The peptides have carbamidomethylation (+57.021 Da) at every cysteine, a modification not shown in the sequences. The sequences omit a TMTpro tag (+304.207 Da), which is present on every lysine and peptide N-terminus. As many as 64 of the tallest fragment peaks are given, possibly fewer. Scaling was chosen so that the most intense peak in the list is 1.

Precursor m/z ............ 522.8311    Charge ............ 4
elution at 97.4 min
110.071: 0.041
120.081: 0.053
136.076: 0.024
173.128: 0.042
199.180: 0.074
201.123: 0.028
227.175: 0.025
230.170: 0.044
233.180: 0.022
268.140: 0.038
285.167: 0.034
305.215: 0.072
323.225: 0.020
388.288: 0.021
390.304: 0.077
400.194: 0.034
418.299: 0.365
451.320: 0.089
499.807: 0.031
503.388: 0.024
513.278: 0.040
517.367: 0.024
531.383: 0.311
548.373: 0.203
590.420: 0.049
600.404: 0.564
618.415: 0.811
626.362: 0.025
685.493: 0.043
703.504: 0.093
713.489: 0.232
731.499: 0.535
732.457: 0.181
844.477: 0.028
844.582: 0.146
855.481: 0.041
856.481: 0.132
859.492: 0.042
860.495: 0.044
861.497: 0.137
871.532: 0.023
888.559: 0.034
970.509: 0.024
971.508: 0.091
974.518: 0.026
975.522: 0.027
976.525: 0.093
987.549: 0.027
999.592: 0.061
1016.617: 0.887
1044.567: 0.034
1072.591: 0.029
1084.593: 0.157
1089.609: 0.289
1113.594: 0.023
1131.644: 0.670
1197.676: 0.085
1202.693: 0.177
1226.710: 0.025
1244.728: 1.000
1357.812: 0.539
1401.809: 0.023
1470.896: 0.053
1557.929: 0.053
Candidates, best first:
1. LLSLLLDQRPSPK (prob. 0.99)
Formula: C83[13C]14H168N20[15N]4O25; Calculated monoisotopic mass: 2087.2964 Da; Cleavages seen: 11 of 12; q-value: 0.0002; Protein: HECT domain E3 ubiquitin protein ligase 4 (Hectd4, A0A8I5ZZM0); Protein positions: 1921-1933; Species: Rattus norvegicus; Neutral mass: 2087.295 Da; Order taken from the database: P10-S11
Fragment annotation: 173.128 -> internal LS-CO | 199.180 -> internal LL-CO | 201.123 -> internal LS | 227.175 -> internal LL | 285.167 -> internal QR | 305.215 -> whole tag | 390.304 -> a1 | 400.194 -> internal DQR | 418.299 -> b1 | 451.320 -> y1 | 499.807 -> y6-H2O^2+ | 503.388 -> a2 | 513.278 -> internal LDQR | 531.383 -> b2 | 548.373 -> y2 | 590.420 -> a3 | 600.404 -> b3-H2O | 618.415 -> b3 | 703.504 -> a4 | 713.489 -> b4-H2O | 731.499 -> b4 | 732.457 -> y4 | 844.582 -> b5 | 871.532 -> y5-NH3 | 888.559 -> y5 | 999.592 -> y6-NH3 | 1016.617 -> y6 | 1131.644 -> y7 | 1226.710 -> y8-H2O | 1244.728 -> y8 | 1357.812 -> y9 | 1470.896 -> y10 | 1557.929 -> y11

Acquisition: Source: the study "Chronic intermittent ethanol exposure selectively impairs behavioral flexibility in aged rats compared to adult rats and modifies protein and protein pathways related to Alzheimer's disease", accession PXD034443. The sample derives from Rattus norvegicus. The sample: material: hippocampus; time: young adult (8 weeks old at start); tmt mix: ethanol gavage and water gavage rats; fraction: 9. The protease used was trypsin. Which instrument? Q Exactive HF.